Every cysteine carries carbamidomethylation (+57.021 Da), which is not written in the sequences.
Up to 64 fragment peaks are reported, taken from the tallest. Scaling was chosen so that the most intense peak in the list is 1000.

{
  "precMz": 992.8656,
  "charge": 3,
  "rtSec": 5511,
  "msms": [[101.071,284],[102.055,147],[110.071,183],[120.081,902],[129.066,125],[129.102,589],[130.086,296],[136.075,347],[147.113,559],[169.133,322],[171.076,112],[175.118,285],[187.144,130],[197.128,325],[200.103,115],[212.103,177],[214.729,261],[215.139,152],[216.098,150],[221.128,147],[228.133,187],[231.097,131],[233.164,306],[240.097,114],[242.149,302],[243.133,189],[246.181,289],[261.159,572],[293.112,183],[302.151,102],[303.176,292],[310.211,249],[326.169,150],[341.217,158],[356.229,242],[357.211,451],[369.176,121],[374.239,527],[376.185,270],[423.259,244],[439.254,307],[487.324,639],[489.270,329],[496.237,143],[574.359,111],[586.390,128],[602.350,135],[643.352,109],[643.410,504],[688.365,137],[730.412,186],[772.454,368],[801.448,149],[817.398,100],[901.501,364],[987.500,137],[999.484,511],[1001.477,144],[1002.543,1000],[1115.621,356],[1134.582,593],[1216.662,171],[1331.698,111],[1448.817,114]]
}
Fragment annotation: y1 (147.113), y2 (246.181), y4 (487.324), y5 (586.390), y6 (643.410), y7 (772.454), y8 (901.501), y9 (1002.543), y10 (1115.621), y11 (1216.662), b2 (261.159), b3 (374.239), b4 (489.270), b5 (602.350), b6 (730.412), b7 (801.448), b9 (987.500), b10 (1134.582), y1-H2O (129.102), y1-NH3 (130.086), y3-NH3 (357.211), y12-H2O++ (643.352), b3-H2O (356.229), a2 (233.164), a5 (574.359), int PV-CO (169.133), int TL-CO (187.144), int PV (197.128), int QA (200.103), int TL (215.139), int QV (228.133), int ET (231.097), int LQ (242.149), int IE (243.133), int GFP (302.151), int PVI (310.211), int VIQ (341.217), int FLD (376.185), int PVIE (439.254), imm(Q) (101.071), imm(E) (102.055), imm(F) (120.081)
Assignment: IFLDLQAEGFPVIETSTLTEEGVIQVK
Probability correct: 99%
Formula: C136H218N30O44
Monoisotopic mass: 2975.5743 Da
Mass error: +0.2 ppm
Cleavages seen: 18 of 26
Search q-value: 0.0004
Protein match: GTP-binding protein 4 (Gtpbp4, Q99ME9)
Precursor neutral mass: 2975.575 Da

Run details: The analysed material came from Mus musculus. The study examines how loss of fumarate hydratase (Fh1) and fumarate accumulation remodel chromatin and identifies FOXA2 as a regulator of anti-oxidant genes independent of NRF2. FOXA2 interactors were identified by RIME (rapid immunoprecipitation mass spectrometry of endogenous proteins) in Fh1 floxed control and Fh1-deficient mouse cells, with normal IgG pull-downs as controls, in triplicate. Sample details: strain: Fh1-/- clone 1 cell line; material: cells; genotype: Fh1 knockout; time: 48 hours culture; extract: RIME immunoprecipitation, on-bead tryptic digest. Enzymatic digestion was performed using trypsin. Tandem mass spectra were obtained on Q Exactive HF by means of HCD fragmentation.